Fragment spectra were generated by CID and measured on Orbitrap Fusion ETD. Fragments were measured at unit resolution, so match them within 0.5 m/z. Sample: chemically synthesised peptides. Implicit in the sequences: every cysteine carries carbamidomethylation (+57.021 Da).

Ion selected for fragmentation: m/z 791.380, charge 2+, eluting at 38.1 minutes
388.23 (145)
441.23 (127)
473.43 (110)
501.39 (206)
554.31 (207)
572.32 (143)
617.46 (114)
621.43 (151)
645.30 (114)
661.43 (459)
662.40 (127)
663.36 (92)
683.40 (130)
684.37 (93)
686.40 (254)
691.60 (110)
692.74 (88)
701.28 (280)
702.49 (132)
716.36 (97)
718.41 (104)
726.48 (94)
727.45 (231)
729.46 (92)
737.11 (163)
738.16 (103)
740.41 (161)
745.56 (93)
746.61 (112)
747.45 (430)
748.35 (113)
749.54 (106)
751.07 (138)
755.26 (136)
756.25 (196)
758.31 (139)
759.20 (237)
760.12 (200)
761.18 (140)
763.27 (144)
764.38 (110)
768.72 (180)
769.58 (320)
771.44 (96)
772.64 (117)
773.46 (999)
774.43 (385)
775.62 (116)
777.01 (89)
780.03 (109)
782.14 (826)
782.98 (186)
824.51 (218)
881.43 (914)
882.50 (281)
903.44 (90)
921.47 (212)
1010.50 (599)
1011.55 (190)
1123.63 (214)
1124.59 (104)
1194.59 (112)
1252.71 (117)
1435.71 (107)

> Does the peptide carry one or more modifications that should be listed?
None.

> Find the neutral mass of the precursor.
1580.745 Da. Working: subtract the proton mass 1.00728 from the m/z, then multiply by 2.

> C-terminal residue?
K, that is, lysine.

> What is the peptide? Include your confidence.
EAEELEGYCIQLK (99%)

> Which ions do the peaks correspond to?
y3 388.23, y4 501.39, y5 661.43, y6 824.51, y7 881.43, y8 1010.50, y9 1123.63, y10 1252.71, y11^2 691.60, b5 572.32, b6 701.28, b7 758.31, b8 921.47, b10 1194.59, b12 1435.71, b4-18 441.23, b5-18 554.31, b6-18 683.40, b7-18 740.41, b8-18 903.44, p-18^2 782.14, y5 M+1 662.40, y7 M+1 882.50, y8 M+1 1011.55, y9 M+1 1124.59